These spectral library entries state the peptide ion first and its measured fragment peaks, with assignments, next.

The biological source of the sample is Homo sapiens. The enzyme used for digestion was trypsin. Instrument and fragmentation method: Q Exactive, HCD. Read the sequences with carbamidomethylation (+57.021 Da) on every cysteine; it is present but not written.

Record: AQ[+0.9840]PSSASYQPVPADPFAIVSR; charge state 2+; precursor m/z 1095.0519
{129.105, 22}
{136.078, 34} [immonium Y]
{157.100, 23}
{175.122, 71}
{185.096, 51}
{200.107, 36}
{201.091, 25} [b2]
{203.107, 33}
{204.090, 25}
{242.118, 47}
{244.170, 24}
{254.118, 56}
{260.129, 52}
{262.156, 62} [y2]
{272.129, 33}
{292.134, 35}
{315.171, 24}
{325.150, 107}
{343.161, 68} [int PSSA]
{345.220, 62}
{361.219, 83} [y3]
{373.207, 56}
{379.167, 25}
{389.189, 21}
{412.181, 46}
{430.192, 69} [int PSSAS]
{436.181, 47}
{450.204, 24}
{454.199, 24} [b5-H2O]
{474.305, 33} [y4]
{525.228, 55} [b6-H2O]
{537.236, 26}
{543.239, 66} [b6]
{545.343, 24} [y5]
{565.268, 23}
{575.258, 42}
{593.258, 50} [int PSSASY]
{610.280, 39}
{612.263, 31} [b7-H2O]
{630.269, 68} [b7]
{685.303, 22}
{686.294, 26}
{689.884, 27} [y13-H2O(2+)]
{703.301, 57}
{706.435, 122}
{721.312, 243}
{757.311, 41}
{775.325, 60} [b8-H2O]
{789.460, 544} [y7]
{792.339, 33}
{793.333, 63} [b8]
{806.944, 36}
{810.369, 23}
{819.525, 24}
{869.953, 34}
{885.388, 26}
{890.573, 31}
{903.385, 73} [b9-H2O]
{904.513, 38}
{917.436, 70}
{920.419, 27}
{921.396, 158} [b9]
{964.476, 36}
{975.517, 22} [y9]
{986.006, 29} [y19-H2O(2+)]
{986.492, 51} [y19-NH3(2+)]
{995.004, 158} [y19(2+)]
{1001.448, 21}
{1062.535, 26}
{1064.541, 82}
{1072.576, 586} [y10]
{1076.494, 21}
{1077.521, 29}
{1085.522, 31}
{1086.042, 24} [parent-H2O(2+)]
{1086.495, 36}
{1100.483, 35} [b11-NH3]
{1104.604, 21}
{1110.635, 33}
{1117.517, 71} [b11]
{1171.655, 33} [y11]
{1200.542, 34}
{1233.652, 33}
{1234.136, 28}
{1239.662, 26}
{1268.697, 999} [y12]
{1356.675, 50}
{1357.659, 40}
{1378.739, 21} [y13-H2O]
{1379.730, 131} [y13-NH3]
{1396.760, 100} [y13]
{1406.215, 37}
{1406.706, 94}
{1491.745, 21}
{1559.816, 70} [y14]
{1612.891, 72}
{1614.865, 24}
{1646.852, 83} [y15]
{1647.834, 63}
{1717.880, 32} [y16]
Confidence: 98%

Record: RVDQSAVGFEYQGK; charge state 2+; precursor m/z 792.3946
{106.918, 147}
{110.071, 185}
{120.081, 315} [immonium F]
{129.102, 649} [y1-H2O]
{130.086, 156} [y1-NH3]
{136.075, 667} [immonium Y]
{147.113, 304} [y1]
{175.119, 175}
{186.124, 215} [y2-H2O]
{204.133, 954} [y2]
{247.110, 149}
{270.140, 145}
{314.183, 241} [y3-H2O]
{315.167, 312} [y3-NH3]
{332.193, 425} [y3]
{371.201, 644} [b3]
{422.237, 146}
{495.255, 467} [y4]
{591.257, 154}
{624.307, 192} [y5]
{657.336, 177} [b6]
{728.402, 183} [a7]
{756.396, 531} [b7]
{762.205, 166}
{762.414, 999}
{774.392, 197}
{783.386, 354} [parent-H2O(2+)]
{783.875, 532} [parent-NH3(2+)]
{803.392, 157}
{813.414, 292} [b8]
{828.388, 334} [y7]
{960.482, 400} [b9]
{1089.527, 628} [b10]
{1252.608, 257} [b11]
{1253.575, 245}
{1380.641, 456} [b12]
{1538.073, 190}
Confidence: 99%

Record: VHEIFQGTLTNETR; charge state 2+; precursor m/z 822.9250
{110.071, 517} [immonium H]
{121.693, 98}
{126.055, 160}
{129.102, 423}
{136.075, 169}
{138.054, 306}
{147.112, 145}
{150.896, 91}
{166.060, 226}
{175.118, 312} [y1]
{195.086, 97}
{204.086, 180}
{209.138, 136} [a2]
{220.106, 140}
{235.865, 98}
{237.134, 999} [b2]
{254.726, 128}
{267.107, 142} [int HE]
{276.166, 155} [y2]
{285.155, 146}
{304.149, 104}
{308.496, 116}
{366.176, 912} [b3]
{427.251, 115}
{437.222, 120} [y8-H2O(2+)]
{479.257, 347} [b4]
{550.644, 103}
{572.308, 137}
{620.304, 117} [y5]
{642.323, 124}
{664.326, 105}
{749.624, 115}
{754.385, 130} [b6]
{764.378, 114} [y13-H2O(2+)]
{773.378, 304} [y13(2+)]
{773.884, 331} [y13(2+) M+1]
{789.712, 110}
{790.386, 229}
{790.902, 141}
{793.365, 143}
{804.391, 118}
{813.402, 115}
{814.411, 149} [parent-NH3(2+)]
{891.443, 385} [y8]
{1019.495, 270} [y9]
{1147.510, 112}
{1166.570, 621} [y10]
{1168.537, 139}
{1279.647, 420} [y11]
{1408.699, 573} [y12]
{1409.682, 269}
{1462.661, 171}
{1503.522, 109}
{1517.024, 124}
Confidence: 99%

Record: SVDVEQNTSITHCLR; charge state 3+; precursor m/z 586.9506
{101.071, 98} [immonium Q]
{102.055, 155} [immonium E]
{110.071, 199} [immonium H]
{114.091, 84}
{120.081, 153}
{129.066, 56}
{129.102, 501}
{130.086, 68}
{133.043, 66} [immonium C(cam)]
{136.075, 259}
{141.102, 48}
{147.076, 51}
{147.112, 147}
{159.076, 43}
{159.112, 999} [a2]
{169.133, 38}
{171.149, 73}
{173.128, 68}
{175.118, 176} [y1]
{183.112, 40}
{185.164, 242}
{187.071, 39}
{187.107, 439} [b2]
{187.143, 67}
{199.143, 71}
{199.180, 71}
{201.123, 96}
{204.134, 71}
{213.159, 73}
{215.102, 107}
{215.138, 62}
{216.099, 58}
{229.118, 37}
{240.097, 50}
{249.097, 39}
{258.107, 65}
{258.144, 44}
{267.109, 44}
{288.202, 43} [y2]
{302.133, 196} [b3]
{332.192, 63}
{344.145, 42} [int DVE]
{358.888, 36}
{419.221, 59}
{448.231, 74} [y3]
{489.306, 105}
{548.262, 98}
{558.002, 38}
{560.863, 71}
{562.289, 44}
{565.137, 52}
{565.347, 90}
{565.542, 67}
{567.021, 45}
{567.161, 117}
{567.300, 78}
{584.352, 61}
{584.552, 62}
{584.749, 54}
{585.289, 81} [y4]
{605.281, 72}
{606.790, 122} [y10-NH3(2+)]
{616.302, 36}
{627.308, 37}
{662.308, 119}
{662.792, 53}
{663.293, 98}
{670.823, 92} [y11-H2O(2+)]
{671.314, 123} [y11-NH3(2+)]
{673.141, 38}
{679.826, 77} [y11(2+)]
{680.326, 123} [y11(2+) M+1]
{684.411, 54}
{686.339, 172} [y5]
{687.331, 43}
{691.335, 44}
{706.334, 95}
{715.345, 57}
{723.182, 140}
{723.435, 185}
{723.683, 163}
{729.354, 56} [y12(2+)]
{758.379, 69}
{762.363, 74}
{765.334, 36}
{776.368, 55}
{777.861, 39} [y13-H2O(2+)]
{778.362, 78} [y13-NH3(2+)]
{778.851, 48}
{786.868, 150} [y13(2+)]
{798.373, 40}
{799.410, 77} [y6]
{830.365, 39}
{857.476, 40}
{858.484, 82}
{863.414, 49}
{886.460, 122} [y7]
{976.495, 75}
{987.491, 79} [y8]
{1101.545, 97} [y9]
Confidence: 99%

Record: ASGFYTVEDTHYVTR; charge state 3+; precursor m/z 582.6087
{101.071, 31}
{102.055, 44} [immonium E]
{110.071, 136} [immonium H]
{113.071, 42}
{120.081, 380} [immonium F]
{129.102, 112}
{130.086, 30}
{131.081, 128} [a2]
{136.075, 293} [immonium Y]
{141.066, 43} [b2-H2O]
{143.117, 31}
{147.112, 49}
{153.065, 26}
{156.076, 30}
{157.108, 17} [y1-H2O]
{159.076, 119} [b2]
{159.091, 22}
{159.112, 26}
{171.112, 22}
{173.128, 144} [int TV-CO]
{175.118, 104} [y1]
{177.101, 92} [int GF-CO]
{183.112, 19} [int TV-H2O]
{183.149, 20}
{185.165, 28}
{187.107, 23}
{187.143, 18}
{192.101, 18}
{197.128, 22}
{198.087, 110} [b3-H2O]
{199.180, 24}
{201.123, 101} [int TV]
{205.096, 23} [int GF]
{215.138, 53}
{216.097, 52} [b3]
{219.149, 32}
{227.174, 17}
{229.117, 20} [int VE]
{231.097, 999}
{237.122, 46} [int YT-CO]
{243.133, 27}
{247.106, 43} [int YT-H2O]
{251.149, 19}
{261.123, 19}
{265.118, 57} [int YT]
{276.164, 31} [y2]
{283.143, 29}
{292.128, 29} [int SGF]
{317.158, 18}
{332.143, 66}
{335.171, 93} [a4]
{338.181, 17} [y5(2+)]
{346.174, 21}
{363.166, 16} [b4]
{368.160, 18} [int GFY]
{375.235, 39} [y3]
{388.704, 44} [y6(2+)]
{420.702, 32}
{446.218, 28} [y7(2+)]
{451.196, 21}
{467.231, 54}
{469.207, 16} [int GFYT]
{492.755, 23}
{501.729, 42} [y8-H2O(2+)]
{510.738, 88} [y8(2+)]
{538.299, 78} [y4]
{550.264, 19}
{560.272, 133} [y9(2+)]
{573.274, 68}
{592.319, 42}
{601.788, 20} [y10-H2O(2+)]
{602.288, 24} [y10-NH3(2+)]
{610.797, 181} [y10(2+)]
{627.245, 16}
{646.309, 21}
{675.355, 68} [y5]
{676.345, 26}
{683.324, 43} [y11-H2O(2+)]
{692.326, 150} [y11(2+)]
{719.326, 66}
{759.389, 20}
{766.371, 23}
{776.403, 74} [y6]
{794.366, 23} [y13(2+)]
{804.413, 33}
{832.408, 111}
{840.393, 19}
{888.433, 28}
{889.433, 101}
{891.429, 110} [y7]
{905.462, 122}
{907.453, 22}
{915.445, 51}
{917.436, 17}
{923.466, 30}
{933.457, 364}
{1020.471, 171} [y8]
{1119.536, 91} [y9]
{1220.583, 58} [y10]
{1221.571, 27}
Confidence: 99%